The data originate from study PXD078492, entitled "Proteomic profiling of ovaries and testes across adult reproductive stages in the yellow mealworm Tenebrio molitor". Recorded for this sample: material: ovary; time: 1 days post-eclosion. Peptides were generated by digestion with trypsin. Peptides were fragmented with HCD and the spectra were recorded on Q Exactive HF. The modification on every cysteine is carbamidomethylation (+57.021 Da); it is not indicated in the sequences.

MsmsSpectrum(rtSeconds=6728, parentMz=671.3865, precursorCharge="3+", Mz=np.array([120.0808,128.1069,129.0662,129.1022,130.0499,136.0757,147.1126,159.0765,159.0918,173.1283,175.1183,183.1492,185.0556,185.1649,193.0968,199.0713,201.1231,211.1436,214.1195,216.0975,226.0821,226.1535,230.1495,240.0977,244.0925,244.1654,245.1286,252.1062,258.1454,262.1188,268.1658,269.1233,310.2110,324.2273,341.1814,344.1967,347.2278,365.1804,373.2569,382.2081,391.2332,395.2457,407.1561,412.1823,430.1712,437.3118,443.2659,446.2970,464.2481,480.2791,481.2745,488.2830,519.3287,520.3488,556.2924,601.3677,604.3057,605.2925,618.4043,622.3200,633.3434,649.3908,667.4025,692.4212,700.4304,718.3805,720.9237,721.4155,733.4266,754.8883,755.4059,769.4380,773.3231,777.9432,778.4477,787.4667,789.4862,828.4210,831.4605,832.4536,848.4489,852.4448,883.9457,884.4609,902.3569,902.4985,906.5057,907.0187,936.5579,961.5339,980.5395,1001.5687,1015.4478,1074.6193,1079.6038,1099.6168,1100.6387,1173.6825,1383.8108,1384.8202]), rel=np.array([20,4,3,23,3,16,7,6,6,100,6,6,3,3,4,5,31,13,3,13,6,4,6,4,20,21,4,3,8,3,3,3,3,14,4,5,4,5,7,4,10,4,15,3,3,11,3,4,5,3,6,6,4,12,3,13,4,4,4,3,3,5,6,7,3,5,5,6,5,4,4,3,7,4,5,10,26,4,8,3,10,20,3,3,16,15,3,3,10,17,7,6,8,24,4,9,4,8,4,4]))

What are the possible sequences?
TVTGVNGPLVILDDVKFPK (99%)

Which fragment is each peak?
120.0808 imm F | 129.1022 y1-H2O | 147.1126 y1 | 173.1283 a2 | 201.1231 b2 | 226.1535 y2-H2O | 244.1654 y2 | 258.1454 VTG internal | 268.1658 GPL internal | 269.1233 NGP internal | 310.2110 PLV internal | 341.1814 b4-H2O | 382.2081 NGPL internal | 391.2332 y3 | 481.2745 y8++ | 519.3287 y4 | 601.3677 y5-NH3 | 618.4043 y5 | 692.4212 y12++ | 720.9237 y13++ | 733.4266 y6 | 769.4380 y14-NH3++ | 777.9432 y14++ | 778.4477 y14++ isotope | 848.4489 y7 | 906.5057 y17++ | 961.5339 y8 | 1074.6193 y9 | 1173.6825 y10 | 1383.8108 y12 | 1384.8202 y12 isotope

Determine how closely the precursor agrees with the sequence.
Since the calculated m/z is 671.3857, the error works out to +1.1 ppm.

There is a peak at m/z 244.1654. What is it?
m/z 244.1654 is identified as y2, representing the last 2 residues (PK), charge 1+.

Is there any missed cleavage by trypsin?
Cleavage was missed after K16, for a total of 1.